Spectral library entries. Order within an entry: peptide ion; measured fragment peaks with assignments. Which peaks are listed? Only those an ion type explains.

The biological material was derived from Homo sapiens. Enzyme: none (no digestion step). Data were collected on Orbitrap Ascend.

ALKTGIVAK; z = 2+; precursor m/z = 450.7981
```text
900.588:72 (precursor+)
829.550:13 (y8+)
754.485:2 (b8+)
716.468:100 (y7+)
698.459:4 (y7-H2O+)
683.446:7 (b7+)
665.437:3 (b7-H2O+)
588.372:60 (y6+)
584.376:5 (b6+)
570.361:13 (y6-H2O+)
487.324:12 (y5+)
471.292:3 (b5+)
441.793:6 (precursor-H2O++)
414.271:4 (b4+)
406.274:2 (y8-H2O++)
371.230:4 (int TGIV)
349.732:3 (y7-H2O++)
343.235:3 (int LKT)
317.219:7 (y3+)
272.161:6 (int TGI)
242.186:4 (int LK)
218.150:17 (y2+)
201.124:4 (y2-NH3+)
200.140:2 (y2-H2O+)
185.129:3 (b2+)
157.134:21 (a2+)
147.113:14 (y1+)
130.086:12 (y1-NH3+)
129.102:66 (y1-H2O+)
```
Assignment confidence: 99%

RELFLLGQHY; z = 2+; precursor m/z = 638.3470
```text
1275.690:100 (precursor+)
1094.608:11 (b9+)
1066.620:5 (a9+)
957.552:33 (b8+)
929.555:9 (a8+)
829.497:6 (b7+)
801.499:1 (a7+)
772.472:6 (b6+)
659.391:4 (b5+)
629.835:5 (precursor-NH3++)
629.342:3 (precursor-H2O++)
551.295:1 (y9-H2O++)
546.308:3 (b4+)
504.222:2 (y4+)
430.174:2 (y3-NH3+)
319.140:9 (y2+)
301.130:1 (y2-H2O+)
182.082:2 (y1+)
136.076:5 (imm Y)
120.081:5 (imm F)
110.071:10 (imm H)
```
Assignment confidence: 99%

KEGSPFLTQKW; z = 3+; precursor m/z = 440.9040
```text
675.383:19 (y5+)
646.319:89 (b6+)
628.309:16 (b6-H2O+)
562.300:38 (y4+)
499.251:46 (b5+)
481.243:15 (b5-H2O+)
402.197:45 (b4+)
385.170:14 (b4-NH3+)
384.188:24 (b4-H2O+)
333.193:47 (y2+)
258.144:11 (b2+)
240.135:19 (b2-H2O+)
159.092:13 (imm W)
120.081:100 (imm F)
```
Assignment confidence: 99%

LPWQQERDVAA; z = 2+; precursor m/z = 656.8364
```text
1312.669:97 (precursor+)
1223.615:31 (b10+)
1199.584:100 (y10+)
1152.578:24 (b9+)
1124.581:12 (a9+)
1102.529:66 (y9+)
1053.510:37 (b8+)
916.450:39 (y8+)
899.425:9 (y8-NH3+)
788.392:20 (y7+)
660.332:7 (y6+)
648.329:3 (precursor-NH3++)
551.764:8 (y9++)
531.290:4 (y5+)
525.277:3 (b4+)
518.257:3 (b8-H2O++)
412.198:6 (int PWQ)
397.225:4 (b3+)
284.139:9 (int PW)
256.144:5 (int PW-CO)
211.144:6 (b2+)
183.150:10 (a2+)
161.092:6 (y2+)
159.092:12 (imm W)
```
Assignment confidence: 99%

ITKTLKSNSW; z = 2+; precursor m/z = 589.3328
```text
1064.570:60 (y9+)
973.573:7 (b9+)
963.528:100 (y8+)
946.500:4 (y8-NH3+)
945.519:13 (y8-H2O+)
835.432:53 (y7+)
817.418:16 (y7-H2O+)
734.383:18 (y6+)
621.299:15 (y5+)
557.370:5 (b5+)
444.282:7 (b4+)
343.235:5 (b3+)
292.131:9 (y2+)
215.140:8 (b2+)
205.098:7 (y1+)
187.144:17 (a2+)
159.092:7 (imm W)
```
Assignment confidence: 99%